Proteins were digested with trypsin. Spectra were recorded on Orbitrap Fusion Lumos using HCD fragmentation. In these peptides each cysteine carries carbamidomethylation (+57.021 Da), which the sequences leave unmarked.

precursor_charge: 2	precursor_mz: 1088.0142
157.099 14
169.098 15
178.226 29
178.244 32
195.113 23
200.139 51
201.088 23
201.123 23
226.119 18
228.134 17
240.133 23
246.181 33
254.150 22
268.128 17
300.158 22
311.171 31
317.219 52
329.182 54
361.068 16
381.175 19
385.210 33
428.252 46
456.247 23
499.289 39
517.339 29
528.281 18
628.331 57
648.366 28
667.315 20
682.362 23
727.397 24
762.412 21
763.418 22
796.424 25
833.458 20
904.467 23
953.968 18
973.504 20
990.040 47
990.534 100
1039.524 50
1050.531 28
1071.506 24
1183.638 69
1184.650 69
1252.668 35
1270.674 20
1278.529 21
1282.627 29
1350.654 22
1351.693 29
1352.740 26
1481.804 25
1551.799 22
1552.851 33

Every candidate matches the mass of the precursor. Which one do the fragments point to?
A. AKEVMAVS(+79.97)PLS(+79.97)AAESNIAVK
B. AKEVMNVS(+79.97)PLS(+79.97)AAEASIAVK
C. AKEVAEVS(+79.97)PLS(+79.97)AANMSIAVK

C = AKEVAEVS(+79.97)PLS(+79.97)AANMSIAVK.

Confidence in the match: high, 99%
Fragment ions: 246.181 -> y2, 317.219 -> y3, 517.339 -> y5, 648.366 -> y6, 762.412 -> y7, 833.458 -> y8, 1071.506 -> y10, 200.139 -> b2, 329.182 -> b3, 428.252 -> b4, 499.289 -> b5, 628.331 -> b6, 727.397 -> b7, 973.504 -> y10-H3PO4, 1183.638 -> y12-H3PO4, 1350.654 -> y13-H3PO4, 311.171 -> b3-H2O, 796.424 -> b8-H3PO4, 300.158 -> internal-EVA, 1184.650 -> y12-H3PO4 M+1